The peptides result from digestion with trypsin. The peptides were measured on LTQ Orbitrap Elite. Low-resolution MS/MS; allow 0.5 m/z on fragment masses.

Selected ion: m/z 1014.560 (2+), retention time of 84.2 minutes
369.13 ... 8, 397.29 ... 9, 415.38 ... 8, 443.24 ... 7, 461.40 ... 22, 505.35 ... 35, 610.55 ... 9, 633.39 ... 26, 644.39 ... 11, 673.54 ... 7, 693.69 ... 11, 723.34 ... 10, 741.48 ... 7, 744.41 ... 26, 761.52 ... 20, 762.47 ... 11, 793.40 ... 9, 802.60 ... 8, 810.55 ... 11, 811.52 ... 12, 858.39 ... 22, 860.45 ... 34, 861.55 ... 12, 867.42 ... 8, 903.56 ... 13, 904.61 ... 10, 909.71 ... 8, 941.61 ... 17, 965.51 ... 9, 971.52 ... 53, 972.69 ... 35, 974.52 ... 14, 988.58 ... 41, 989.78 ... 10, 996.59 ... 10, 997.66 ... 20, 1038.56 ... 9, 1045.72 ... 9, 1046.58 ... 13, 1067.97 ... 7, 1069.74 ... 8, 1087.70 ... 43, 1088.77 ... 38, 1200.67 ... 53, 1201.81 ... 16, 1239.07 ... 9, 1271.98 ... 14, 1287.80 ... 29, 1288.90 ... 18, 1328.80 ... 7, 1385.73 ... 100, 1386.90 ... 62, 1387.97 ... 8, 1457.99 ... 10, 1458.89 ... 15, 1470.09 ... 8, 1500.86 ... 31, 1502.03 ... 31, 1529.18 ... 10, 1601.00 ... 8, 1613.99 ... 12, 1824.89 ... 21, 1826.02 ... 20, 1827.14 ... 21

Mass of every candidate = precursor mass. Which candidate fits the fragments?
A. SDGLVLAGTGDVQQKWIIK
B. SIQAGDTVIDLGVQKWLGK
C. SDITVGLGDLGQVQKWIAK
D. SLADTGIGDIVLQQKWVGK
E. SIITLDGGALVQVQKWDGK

SIITLDGGALVQVQKWDGK, listed as E. The number of matched b and y ions is 4 for A, 5 for B, 4 for C, 3 for D and 18 for E.

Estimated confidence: 0.99
Explained peaks:
| m/z | ion |
|---|---|
| 1385.73 | y13 |
| 1386.90 | y13 13C |
| 971.52 | y18^2 or y8-NH3 |
| 1200.67 | y10 |
| 1087.70 | y9 |
| 988.58 | y8 |
| 1088.77 | y9 13C |
| 505.35 | y4 |
| 860.45 | y7 |
| 1502.03 | y14 13C |
| 1500.86 | y14 |
| 633.39 | y5 |
| 744.41 | y6-NH3 |
| 858.39 | y16^2 |
| 1824.89 | b17 |
| 761.52 | y6 |
| 1826.02 | b17 13C |
| 941.61 | b10 |
| 1201.81 | y10 13C |
| 1271.98 | y11 |
| 861.55 | y7 13C |
| 1613.99 | y15 |
| 810.55 | b9-H2O |
| 762.47 | y6 13C |
| 693.69 | y13^2 |
| 989.78 | y8 13C |
| 397.29 | b4-H2O |
| 415.38 | b4 |
| 1069.74 | y9-H2O |
| 1328.80 | y12 |